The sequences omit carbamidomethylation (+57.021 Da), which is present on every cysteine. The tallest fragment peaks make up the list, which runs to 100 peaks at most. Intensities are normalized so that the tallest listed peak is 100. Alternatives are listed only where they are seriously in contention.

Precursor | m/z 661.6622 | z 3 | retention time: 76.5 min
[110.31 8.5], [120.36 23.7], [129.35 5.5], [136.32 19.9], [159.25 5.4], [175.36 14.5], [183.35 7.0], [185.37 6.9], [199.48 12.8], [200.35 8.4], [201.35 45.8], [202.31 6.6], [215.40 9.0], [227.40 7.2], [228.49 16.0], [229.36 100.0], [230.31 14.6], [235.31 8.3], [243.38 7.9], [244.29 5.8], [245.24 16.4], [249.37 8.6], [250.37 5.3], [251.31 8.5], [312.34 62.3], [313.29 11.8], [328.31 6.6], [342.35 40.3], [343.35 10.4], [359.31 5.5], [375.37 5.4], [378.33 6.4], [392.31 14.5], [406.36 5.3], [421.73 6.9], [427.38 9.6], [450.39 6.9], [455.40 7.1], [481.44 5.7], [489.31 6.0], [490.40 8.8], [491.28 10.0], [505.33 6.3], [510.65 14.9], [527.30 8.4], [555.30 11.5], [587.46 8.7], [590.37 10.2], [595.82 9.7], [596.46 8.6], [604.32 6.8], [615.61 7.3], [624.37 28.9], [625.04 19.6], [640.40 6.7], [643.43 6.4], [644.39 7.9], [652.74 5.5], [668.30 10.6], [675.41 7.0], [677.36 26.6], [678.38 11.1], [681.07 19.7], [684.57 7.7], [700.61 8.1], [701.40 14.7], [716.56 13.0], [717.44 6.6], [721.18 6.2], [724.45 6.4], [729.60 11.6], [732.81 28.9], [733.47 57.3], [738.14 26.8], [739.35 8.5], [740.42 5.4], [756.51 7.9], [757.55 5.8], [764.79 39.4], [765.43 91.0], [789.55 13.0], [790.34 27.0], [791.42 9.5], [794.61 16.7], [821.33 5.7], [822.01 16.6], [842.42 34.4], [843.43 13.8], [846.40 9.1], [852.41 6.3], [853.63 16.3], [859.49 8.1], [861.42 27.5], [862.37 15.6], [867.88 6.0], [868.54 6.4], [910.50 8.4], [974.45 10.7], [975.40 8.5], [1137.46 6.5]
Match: VEILPM(+15.99)M(+15.99)YLALSYDHR
Certainty: 99%
Competing matches: n/a
Share of listed intensity explained: 37%
Cleavages seen: 13 of 15
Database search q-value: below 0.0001
Neutral mass: 1981.965 Da
Annotated peaks:
ion	m/z
y1+	175.36
y2+	312.34
y3+	427.38
y4+	590.37
y5+	677.36
y6+	790.34
y7+	861.42
y8+	974.45
y11++	716.56
y12++	764.79
y12+++	510.65
b2+	229.36
b3+	342.35
b4+	455.40
b7+	846.40
b8++	505.33
a2+	201.35
imm H	110.31
imm Y	136.32
y5+ M+1	678.38
y6+ M+1	791.42
y7+ M+1	862.37
y8+ M+1	975.40

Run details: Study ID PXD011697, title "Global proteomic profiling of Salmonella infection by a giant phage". Sampled organism(s): Salmonella phage SPN3US. Recorded for this sample: material: cells; medium: M9CA medium with glucose. The proteins underwent trypsin digestion. Spectra from Orbitrap Fusion Lumos. Fragments were measured at unit resolution, so match them within 0.5 m/z.